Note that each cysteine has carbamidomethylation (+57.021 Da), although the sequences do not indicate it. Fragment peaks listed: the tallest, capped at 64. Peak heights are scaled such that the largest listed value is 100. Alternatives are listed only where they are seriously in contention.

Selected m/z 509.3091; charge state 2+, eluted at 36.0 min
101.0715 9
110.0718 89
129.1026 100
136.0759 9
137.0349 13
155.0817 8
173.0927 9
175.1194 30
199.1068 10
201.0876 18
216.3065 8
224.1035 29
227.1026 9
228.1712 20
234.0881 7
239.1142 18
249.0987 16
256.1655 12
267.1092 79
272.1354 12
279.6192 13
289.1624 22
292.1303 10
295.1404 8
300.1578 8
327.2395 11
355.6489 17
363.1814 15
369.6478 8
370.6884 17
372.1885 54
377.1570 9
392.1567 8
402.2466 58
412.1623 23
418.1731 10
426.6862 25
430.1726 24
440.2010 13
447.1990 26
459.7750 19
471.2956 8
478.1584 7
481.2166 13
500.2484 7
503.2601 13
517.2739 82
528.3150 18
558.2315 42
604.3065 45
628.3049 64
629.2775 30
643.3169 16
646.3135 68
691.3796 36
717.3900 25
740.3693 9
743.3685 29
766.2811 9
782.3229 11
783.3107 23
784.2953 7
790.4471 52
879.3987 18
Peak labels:
- 471.2956: y5
- 528.3150: y6
- 691.3796: y7
- 790.4471: y8
- 459.7750: y9²⁺
- 228.1712: b2
- 327.2395: b3
- 129.1026: y1-H2O
- 136.0759: imm. Y
Sequence: VKVYGPGVAK
Conf.: 0.90
Mods: none
Elemental formula: C48H80N12O12
Mass error: +1.7 ppm
Intensity explained: 18%
Backbone bonds with an ion: 5 of 9
Precursor neutral mass: 1016.604 Da
Likely also present: EAVITAQER (2+), giving y1 175.1194, b2 201.0876, b3 300.1578, y4 503.2601, y5 604.3065, y6 717.3900

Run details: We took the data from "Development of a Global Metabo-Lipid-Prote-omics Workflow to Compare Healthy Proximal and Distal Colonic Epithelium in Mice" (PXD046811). This one is from Mus musculus. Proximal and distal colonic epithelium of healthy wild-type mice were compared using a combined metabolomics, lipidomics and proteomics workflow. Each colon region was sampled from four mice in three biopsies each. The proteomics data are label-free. Recorded for this sample: genotype: wild type; health: healthy. The digestion used trypsin. The instrument was Q Exactive HF-X, and the fragmentation method was HCD.